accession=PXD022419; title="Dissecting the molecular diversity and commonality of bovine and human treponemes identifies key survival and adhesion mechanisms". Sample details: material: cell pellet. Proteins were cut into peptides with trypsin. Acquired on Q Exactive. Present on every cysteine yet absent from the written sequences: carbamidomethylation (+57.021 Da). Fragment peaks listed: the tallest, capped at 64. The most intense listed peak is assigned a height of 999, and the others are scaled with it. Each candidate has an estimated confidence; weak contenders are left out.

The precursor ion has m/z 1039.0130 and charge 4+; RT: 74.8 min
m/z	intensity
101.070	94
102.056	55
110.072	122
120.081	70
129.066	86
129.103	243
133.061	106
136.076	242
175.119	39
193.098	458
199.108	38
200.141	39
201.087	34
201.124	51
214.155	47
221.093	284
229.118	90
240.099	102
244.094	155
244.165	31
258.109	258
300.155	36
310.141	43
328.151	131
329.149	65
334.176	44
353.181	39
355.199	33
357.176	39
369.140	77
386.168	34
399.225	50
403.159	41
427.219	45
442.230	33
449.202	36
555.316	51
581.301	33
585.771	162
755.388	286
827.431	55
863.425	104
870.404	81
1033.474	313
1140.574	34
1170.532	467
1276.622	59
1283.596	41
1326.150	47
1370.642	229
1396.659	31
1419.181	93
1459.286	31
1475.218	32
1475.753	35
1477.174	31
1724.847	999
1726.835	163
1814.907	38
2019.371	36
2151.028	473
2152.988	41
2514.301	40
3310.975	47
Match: GYIDQEGAEQIIDAVSNAKPTEVPGTVSIHYDQTGFFR
Confidence: 0.90
PTMs: none | Elemental formula: C184H278N48O62 | Calculated mass: 4152.0076 Da | Precursor mass error: +3.7 ppm | Bond coverage: 13 of 37 | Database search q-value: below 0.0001 | Measured neutral mass: 4152.023 Da
Peak assignments:
y1 175.119
y6 755.388
y7 870.404
y8 1033.474
y9 1170.532
y9^2 585.771
y10 1283.596
y11 1370.642
y15 1724.847
y19 2151.028
y27^2 1475.218
b2 221.093
b3 334.176
b4 449.202
a2 193.098
int(GA) 129.066
int(PT) 199.108
int(AK) 200.141
int(AE) 201.087
int(TV) 201.124
int(ID) 229.118
int(QE-H2O) 240.099
int(DQ) 244.094
int(QE) 258.109
int(IDA) 300.155
int(PTE-H2O) 310.141
int(PTE) 328.151
int(VPGT) 355.199
int(IDQ) 357.176
int(QEGA) 386.168
int(IDAV) 399.225
int(PTEV) 427.219
int(AEQI) 442.230
int(PGTVSI) 555.316
immonium Q 101.070
immonium E 102.056
immonium H 110.072
immonium F 120.081
immonium Y 136.076